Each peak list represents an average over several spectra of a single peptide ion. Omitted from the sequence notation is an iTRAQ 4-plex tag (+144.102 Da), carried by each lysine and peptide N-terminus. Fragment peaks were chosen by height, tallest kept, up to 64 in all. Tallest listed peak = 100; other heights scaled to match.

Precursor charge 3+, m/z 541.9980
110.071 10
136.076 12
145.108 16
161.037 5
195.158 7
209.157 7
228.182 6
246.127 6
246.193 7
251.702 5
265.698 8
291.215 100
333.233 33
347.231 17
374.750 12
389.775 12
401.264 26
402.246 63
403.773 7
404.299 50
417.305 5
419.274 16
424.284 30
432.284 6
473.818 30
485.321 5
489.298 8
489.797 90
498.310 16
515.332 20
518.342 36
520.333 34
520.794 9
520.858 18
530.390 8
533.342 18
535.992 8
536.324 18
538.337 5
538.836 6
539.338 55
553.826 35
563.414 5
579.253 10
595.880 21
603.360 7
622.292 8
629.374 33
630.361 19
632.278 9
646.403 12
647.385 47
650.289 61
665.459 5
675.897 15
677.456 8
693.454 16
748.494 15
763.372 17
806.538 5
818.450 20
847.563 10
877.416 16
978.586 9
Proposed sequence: KIYIGDQVQK (99%)
Bonds covered: 9 of 9
Matched peaks: 291.215 is y1, 419.274 is y2, 518.342 is y3, 646.403 is y4, 818.450 is y6, 417.305 is b1, 209.157 is b1²⁺, 530.390 is b2, 265.698 is b2²⁺, 693.454 is b3, 347.231 is b3²⁺, 806.538 is b4, 403.773 is b4²⁺, 432.284 is b5²⁺, 978.586 is b6, 489.797 is b6²⁺, 553.826 is b7²⁺, 603.360 is b8²⁺, 401.264 is y2-H2O, 402.246 is y2-NH3, 629.374 is y4-NH3, 665.459 is a3, 535.992 is precursor-H2O³⁺, 536.324 is precursor-NH3³⁺, 136.076 is imm(Y), 145.108 is tag ion

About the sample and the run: The sample under study is from Plasmodium falciparum. Note that fragmentation was by HCD.